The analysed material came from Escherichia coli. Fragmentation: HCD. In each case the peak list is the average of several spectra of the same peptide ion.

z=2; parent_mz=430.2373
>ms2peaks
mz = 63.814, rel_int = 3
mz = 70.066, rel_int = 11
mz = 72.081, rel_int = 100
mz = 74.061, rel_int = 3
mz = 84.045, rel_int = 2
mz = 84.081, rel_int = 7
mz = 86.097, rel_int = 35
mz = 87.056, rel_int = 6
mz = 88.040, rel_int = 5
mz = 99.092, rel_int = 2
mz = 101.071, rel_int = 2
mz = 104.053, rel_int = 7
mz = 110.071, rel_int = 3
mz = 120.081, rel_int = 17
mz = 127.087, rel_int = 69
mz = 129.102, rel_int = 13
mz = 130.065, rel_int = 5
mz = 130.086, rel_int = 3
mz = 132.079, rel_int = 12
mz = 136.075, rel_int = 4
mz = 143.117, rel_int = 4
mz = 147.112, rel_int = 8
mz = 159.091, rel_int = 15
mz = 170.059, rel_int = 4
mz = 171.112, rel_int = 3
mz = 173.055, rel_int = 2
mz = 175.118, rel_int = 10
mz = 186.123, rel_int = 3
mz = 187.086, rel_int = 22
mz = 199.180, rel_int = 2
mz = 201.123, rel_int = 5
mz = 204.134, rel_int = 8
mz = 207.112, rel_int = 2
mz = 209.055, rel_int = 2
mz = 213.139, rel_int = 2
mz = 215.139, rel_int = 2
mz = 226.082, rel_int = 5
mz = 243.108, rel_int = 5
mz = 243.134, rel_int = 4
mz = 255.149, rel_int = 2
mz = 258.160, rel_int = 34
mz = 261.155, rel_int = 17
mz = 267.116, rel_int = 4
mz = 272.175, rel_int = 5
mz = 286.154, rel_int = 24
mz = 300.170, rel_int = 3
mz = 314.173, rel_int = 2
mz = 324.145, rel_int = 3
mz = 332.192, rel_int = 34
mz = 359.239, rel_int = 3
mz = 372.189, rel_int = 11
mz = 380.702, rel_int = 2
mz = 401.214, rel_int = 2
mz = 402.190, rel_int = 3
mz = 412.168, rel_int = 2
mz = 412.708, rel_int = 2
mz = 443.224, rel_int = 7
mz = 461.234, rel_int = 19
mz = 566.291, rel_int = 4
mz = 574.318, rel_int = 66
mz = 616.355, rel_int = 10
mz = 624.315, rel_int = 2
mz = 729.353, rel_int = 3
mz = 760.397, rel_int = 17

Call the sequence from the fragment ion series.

For the precursor at m/z 430.2373 in charge state 2+, the neutral mass is 858.460 Da.

y-ion series, C-terminus onward, starting at 19.018 (water plus a proton):
y1 147.112: +128.094 = K
y2 204.134: +57.022 = G
y3 261.155: +57.021 = G
y4 332.192: +71.037 = A
y5 461.234: +129.042 = E
y6 574.318: +113.084 = L/I
y7 760.397: +186.079 = W
MH+ exceeds the last y ion by 99.07, corresponding to V

Spectrum assigned to VWLEAGGK (calc. 858.460 Da). Caveat: nothing in these steps tells L from I.

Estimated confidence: 0.99
Assigned peaks: y1 +K 147.112, y2 +G 204.134, y3 +G 261.155, y4 +A 332.192, y5 +E 461.234, y6 +L 574.318, y7 +W 760.397, y7(2+) 380.702, b2 +VW 286.154, y1-18 129.102, y1-17 130.086, y2-18 186.123, y5-18 443.224, y7-17(2+) 372.189, a2 258.160, int. LE-28 215.139, int. LE 243.134, int. WL-28 272.175, int. WL 300.170, int. LEA 314.173, immonium V 72.081, immonium E-18 84.045, immonium K-17 84.081, immonium L/I 86.097, immonium W 159.091